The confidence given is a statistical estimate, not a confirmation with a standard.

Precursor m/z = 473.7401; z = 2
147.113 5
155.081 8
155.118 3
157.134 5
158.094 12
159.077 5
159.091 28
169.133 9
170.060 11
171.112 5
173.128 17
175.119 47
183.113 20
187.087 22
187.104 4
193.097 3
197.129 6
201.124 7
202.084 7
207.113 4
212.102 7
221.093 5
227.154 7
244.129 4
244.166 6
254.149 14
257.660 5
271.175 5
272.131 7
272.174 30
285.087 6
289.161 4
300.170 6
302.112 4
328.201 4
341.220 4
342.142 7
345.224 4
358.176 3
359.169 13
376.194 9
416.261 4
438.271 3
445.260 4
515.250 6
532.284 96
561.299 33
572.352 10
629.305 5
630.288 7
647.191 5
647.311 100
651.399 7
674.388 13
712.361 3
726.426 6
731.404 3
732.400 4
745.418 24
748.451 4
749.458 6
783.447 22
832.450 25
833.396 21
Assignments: 158.094 -> y(1)-NH3, 159.091 -> imm W, 175.119 -> y(1), 202.084 -> internal-SN, 244.129 -> internal-GVS, 272.174 -> a(2), 289.161 -> y(2), 300.170 -> b(2), 302.112 -> internal-WD, 359.169 -> y(3)-NH3, 376.194 -> y(3), 532.284 -> y(5), 629.305 -> y(6)-H2O, 630.288 -> y(6)-NH3, 647.311 -> y(6), 833.396 -> y(7)
Sequence: LWDGVSNR
Confidence: almost certain
Other possibilities: none found
Elemental formula: C41H63N13O13; Bonds covered: 6 of 7; From protein: Cleavage stimulation factor subunit 1 (CSTF1, Q05048); Location: 288-295; Protein's organism: Homo sapiens; Neutral mass: 945.466 Da

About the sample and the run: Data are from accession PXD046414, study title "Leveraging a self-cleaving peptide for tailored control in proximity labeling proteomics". The sample was obtained from Homo sapiens. Sample conditions: material: cells; extract: streptavidin pull-down of biotinylated proteins. Digestion of the proteins employed trypsin. Analysis was carried out on Q Exactive HF. Processing: isotope clusters collapsed and converted to charge 1; other peaks left as measured.